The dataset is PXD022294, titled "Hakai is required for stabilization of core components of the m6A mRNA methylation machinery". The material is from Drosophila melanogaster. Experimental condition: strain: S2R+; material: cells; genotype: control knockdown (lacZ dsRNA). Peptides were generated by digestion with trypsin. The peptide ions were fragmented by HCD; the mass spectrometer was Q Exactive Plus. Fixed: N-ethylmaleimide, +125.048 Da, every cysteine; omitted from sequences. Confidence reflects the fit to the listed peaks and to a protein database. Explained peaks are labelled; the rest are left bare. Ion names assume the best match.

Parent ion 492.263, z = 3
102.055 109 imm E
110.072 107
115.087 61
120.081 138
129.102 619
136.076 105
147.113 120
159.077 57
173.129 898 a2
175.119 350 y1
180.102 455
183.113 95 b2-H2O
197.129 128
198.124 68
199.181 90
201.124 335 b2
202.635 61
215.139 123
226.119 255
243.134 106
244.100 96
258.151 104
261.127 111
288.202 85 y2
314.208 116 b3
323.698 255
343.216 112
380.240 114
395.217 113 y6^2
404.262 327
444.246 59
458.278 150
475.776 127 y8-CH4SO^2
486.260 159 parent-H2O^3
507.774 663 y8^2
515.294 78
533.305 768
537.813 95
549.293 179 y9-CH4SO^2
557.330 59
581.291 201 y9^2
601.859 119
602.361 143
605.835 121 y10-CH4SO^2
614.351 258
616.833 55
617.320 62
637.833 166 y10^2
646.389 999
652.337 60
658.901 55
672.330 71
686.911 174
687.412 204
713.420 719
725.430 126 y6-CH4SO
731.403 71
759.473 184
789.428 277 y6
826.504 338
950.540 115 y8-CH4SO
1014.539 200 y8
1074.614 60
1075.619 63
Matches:
  SLLM[Oxidation]PQPM[Oxidation]KELR	very strong, 99%
Theoretical neutral mass: 1473.7684 Da
Matched intensity: 34%
Bond coverage: 6 of 11
Observed mass: 1473.767 Da
Further peaks fit a co-eluting peptide: VGLKSEVILETKR, 3+, precursor 491.30. Ions: y3 404.262, y4 533.305, b6 614.351, y5 646.389, b7 713.420, y6 759.473, b8 826.504, y9 1074.614